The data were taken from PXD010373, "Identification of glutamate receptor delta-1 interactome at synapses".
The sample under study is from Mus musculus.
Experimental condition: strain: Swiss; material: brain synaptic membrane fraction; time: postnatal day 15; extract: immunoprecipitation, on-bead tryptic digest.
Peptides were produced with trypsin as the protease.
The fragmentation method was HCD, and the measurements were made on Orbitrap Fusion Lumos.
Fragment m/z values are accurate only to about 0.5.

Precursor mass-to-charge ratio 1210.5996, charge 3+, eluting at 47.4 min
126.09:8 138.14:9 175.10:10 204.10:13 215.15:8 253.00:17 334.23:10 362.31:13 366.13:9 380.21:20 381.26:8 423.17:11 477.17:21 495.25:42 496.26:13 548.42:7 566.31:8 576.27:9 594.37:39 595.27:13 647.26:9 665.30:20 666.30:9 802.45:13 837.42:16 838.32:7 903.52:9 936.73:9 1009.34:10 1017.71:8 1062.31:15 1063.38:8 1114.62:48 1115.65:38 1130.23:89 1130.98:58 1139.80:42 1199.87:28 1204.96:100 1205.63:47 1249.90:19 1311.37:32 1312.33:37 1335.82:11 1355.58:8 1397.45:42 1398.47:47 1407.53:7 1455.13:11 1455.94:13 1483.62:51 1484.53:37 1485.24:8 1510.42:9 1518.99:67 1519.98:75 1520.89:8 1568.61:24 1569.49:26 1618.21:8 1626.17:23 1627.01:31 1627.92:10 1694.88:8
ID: EIHDVAGDGDSLGSPGPTRSPSLGNVPNTPASTISAR
Assignment confidence: 90%
Other candidates: nothing close
PTMs: none; Chemical formula: C151H245N47O57; Calculated mass: 3628.7717 Da; Explained intensity: 56%; Backbone bonds with an ion: 11 of 36; Organism: Mus musculus; Precursor neutral mass: 3628.777 Da; Order not fixed by the main ion series: E1-H3, G7-D8, G9-D10, S11-V26, P30-A36
Labelled peaks:
y1: 175.10
a2: 215.15
b3: 380.21
b4-H2O: 477.17
b4: 495.25
b4 M+1: 496.26
a5: 566.31
b5-H2O: 576.27
b5: 594.37
b5 M+1: 595.27
b6-H2O: 647.26
b6: 665.30
b6 M+1: 666.30
y8: 802.45
b8: 837.42
b8 M+1: 838.32
y9: 903.52
b10: 1009.34
y10: 1017.71
y21²⁺ or b33³⁺: 1062.31
y11: 1114.62
y11 M+1: 1115.65
y35³⁺ or y23-H2O²⁺: 1130.23
p-H2O³⁺: 1204.96
b26-H2O²⁺: 1249.90
y27²⁺: 1311.37
y29²⁺: 1397.45
y31²⁺: 1483.62
y32²⁺: 1518.99
y33²⁺: 1568.61
y34²⁺: 1626.17